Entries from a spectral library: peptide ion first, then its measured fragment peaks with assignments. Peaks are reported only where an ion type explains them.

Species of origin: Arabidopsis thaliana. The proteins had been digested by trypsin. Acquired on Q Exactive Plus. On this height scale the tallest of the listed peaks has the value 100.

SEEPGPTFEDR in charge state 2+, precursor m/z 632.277
<peaks>
918.4285 | 100 [y8]
821.3781 | 45 [y7]
764.3561 | 25 [y6]
667.3013 | 11 [y5]
566.2576 | 14 [y4]
459.7186 | 61 [y8(2+)]
419.1883 | 12 [y3]
382.6820 | 27 [y6(2+)]
346.1232 | 11 [b3]
290.1455 | 14 [y2]
217.0816 | 88 [b2]
189.0867 | 53 [a2]
175.1189 | 35 [y1]
155.0814 | 14 [int PG]
127.0864 | 6 [int PG-CO]
120.0808 | 5 [immonium F]
112.0874 | 5 [immonium R-NH3]
102.0553 | 16 [immonium E]
</peaks>
Confidence: firm, 99%